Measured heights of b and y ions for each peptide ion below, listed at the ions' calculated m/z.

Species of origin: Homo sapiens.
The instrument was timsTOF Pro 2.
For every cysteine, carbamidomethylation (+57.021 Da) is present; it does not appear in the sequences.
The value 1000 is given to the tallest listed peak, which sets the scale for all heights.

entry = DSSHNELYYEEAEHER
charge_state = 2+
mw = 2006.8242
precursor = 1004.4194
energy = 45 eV
{1062.4487, 1000} <y8>
{783.3268, 962} <b7>
{670.2427, 906} <b6>
{899.3854, 698} <y7>
{570.2631, 604} <y4>
{1581.6816, 604} <y12>
{441.2205, 519} <y3>
{1225.5120, 509} <y9>
{1338.5961, 387} <y10>
//

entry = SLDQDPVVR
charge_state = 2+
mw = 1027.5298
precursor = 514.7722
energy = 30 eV
{470.3085, 1000} <y4>
{828.4210, 564} <y7>
{585.3355, 266} <y5>
{444.2089, 215} <b4>
{373.2558, 191} <y3>
{713.3940, 183} <y6>
{941.5051, 109} <y8>
{559.2358, 99} <b5>
//

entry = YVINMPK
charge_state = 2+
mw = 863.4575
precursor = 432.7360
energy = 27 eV
{489.2490, 1000} <y4>
{490.2660, 858} <b4>
{602.3331, 688} <y5>
{701.4014, 646} <y6>
{263.1390, 589} <b2>
{244.1656, 567} <y2>
{718.3593, 397} <b6>
{375.2061, 326} <y3>
//

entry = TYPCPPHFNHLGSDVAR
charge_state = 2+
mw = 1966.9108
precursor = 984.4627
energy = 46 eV
{522.2017, 1000} <b4>
{968.4908, 715} <y9>
{345.2245, 709} <y3>
{716.3073, 570} <b6>
{604.3049, 506} <y6>
{1251.5364, 244} <b10>
//

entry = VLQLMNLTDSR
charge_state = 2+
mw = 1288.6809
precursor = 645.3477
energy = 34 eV
{705.3526, 1000} <y6>
{836.3931, 709} <y7>
{478.2256, 563} <y4>
{377.1779, 394} <y3>
{213.1598, 369} <b2>
{585.3429, 318} <b5>
{949.4771, 302} <y8>
{262.1510, 267} <y2>
{341.2183, 261} <b3>
{454.3024, 256} <b4>
{591.3097, 224} <y5>
{1077.5358, 213} <y9>
{1190.6198, 172} <y10>
{812.4698, 116} <b7>
//

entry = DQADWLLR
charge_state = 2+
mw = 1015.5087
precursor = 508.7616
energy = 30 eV
{401.2871, 1000} <y3>
{773.4304, 917} <y6>
{702.3933, 907} <y5>
{587.3664, 720} <y4>
{430.1569, 439} <b4>
//

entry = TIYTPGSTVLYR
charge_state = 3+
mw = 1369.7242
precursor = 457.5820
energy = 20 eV
{451.2664, 1000} <y3>
{550.3348, 841} <y4>
{275.6710, 720} <y4 2+>
{821.4040, 710} <b8>
{338.1823, 671} <y2>
{720.3563, 449} <b7>
{635.3455, 444} <y11 2+>
{920.4724, 256} <b9>
//

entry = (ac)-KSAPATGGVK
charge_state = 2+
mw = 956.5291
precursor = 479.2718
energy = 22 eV
{629.3617, 1000} <y7>
{700.3988, 676} <y8>
{787.4308, 637} <y9>
{329.1819, 423} <b3>
{246.1812, 133} <y2>
{598.3195, 118} <b6>
{303.2027, 111} <y3>
{258.1448, 98} <b2>
{360.2242, 84} <y4>
{497.2718, 84} <b5>
{655.3409, 84} <b7>
{532.3090, 81} <y6>
{811.4308, 78} <b9>
{461.2718, 71} <y5>
{426.2347, 67} <b4>
{712.3624, 60} <b8>
//

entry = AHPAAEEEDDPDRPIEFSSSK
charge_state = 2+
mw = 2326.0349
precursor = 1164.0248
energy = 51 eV
{684.3199, 1000} <y6>
{706.3155, 857} <b7>
{448.2303, 807} <b5>
{1262.6376, 693} <y11>
{555.2773, 536} <y5>
{894.4567, 536} <y8>
{1050.5579, 450} <y9>
{1165.5847, 400} <y10>
{1065.4120, 329} <b10>
//

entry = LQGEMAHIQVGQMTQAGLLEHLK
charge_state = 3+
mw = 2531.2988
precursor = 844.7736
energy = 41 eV
{554.2844, 1000} <b10 2+>
{620.8395, 744} <y11 2+>
{526.2984, 646} <y4>
{397.2558, 533} <y3>
{762.8685, 523} <b14 2+>
{1146.0853, 518} <y21 2+>
{1107.5615, 508} <b10>
{639.3824, 497} <y5>
{809.4880, 497} <y7>
{1008.4931, 497} <b9>
{767.3505, 456} <b7>
{880.4346, 400} <b8>
{987.5331, 400} <y18 2+>
{880.5251, 379} <y8>
{752.4665, 369} <y6>
{1109.6313, 354} <y10>
{646.8244, 256} <b12 2+>
{1008.5837, 236} <y9>
{1164.5830, 205} <b11>
//

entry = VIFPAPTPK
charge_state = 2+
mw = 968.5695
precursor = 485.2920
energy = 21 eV
{610.3559, 1000} <y6>
{757.4243, 861} <y7>
{213.1598, 628} <b2>
{360.2282, 523} <b3>
{442.2660, 345} <y4>
{244.1656, 241} <y2>
{726.4185, 241} <b7>
{823.4713, 194} <b8>
{513.3031, 188} <y5>
{870.5084, 149} <y8>
//

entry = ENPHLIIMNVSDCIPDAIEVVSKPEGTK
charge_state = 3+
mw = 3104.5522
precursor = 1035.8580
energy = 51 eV
{735.3959, 1000} <y14 2+>
{581.3079, 970} <b10 2+>
{762.3527, 628} <b13 2+>
{704.3726, 620} <b6>
{871.9533, 504} <y16 2+>
{1062.5400, 496} <b9>
{1636.7822, 487} <b14>
{531.7737, 461} <b9 2+>
{531.2773, 406} <y5>
{960.4531, 397} <b17 2+>
{791.9380, 389} <y15 2+>
{817.4567, 389} <b7>
{593.8375, 350} <y11 2+>
{686.8696, 312} <y13 2+>
{1469.7845, 308} <y14>
{1258.1427, 295} <y23 2+>
{478.2045, 248} <b4>
{1073.5837, 244} <y10>
{1161.6085, 226} <b10>
{1257.7048, 222} <y12>
{845.4727, 201} <y8>
{948.4971, 201} <b8>
{944.5411, 184} <y9>
{1523.6981, 184} <b13>
{746.4043, 150} <y7>
//

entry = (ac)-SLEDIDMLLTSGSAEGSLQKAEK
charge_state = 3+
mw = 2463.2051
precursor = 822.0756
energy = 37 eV
{600.2875, 1000} <b5>
{1047.0251, 634} <y20 2+>
{243.1339, 606} <b2>
{989.5262, 606} <y9>
{1111.5465, 563} <y21 2+>
{574.3013, 486} <y11 2+>
{487.2035, 454} <b4>
{932.9697, 448} <y18 2+>
{1072.5231, 323} <b9>
//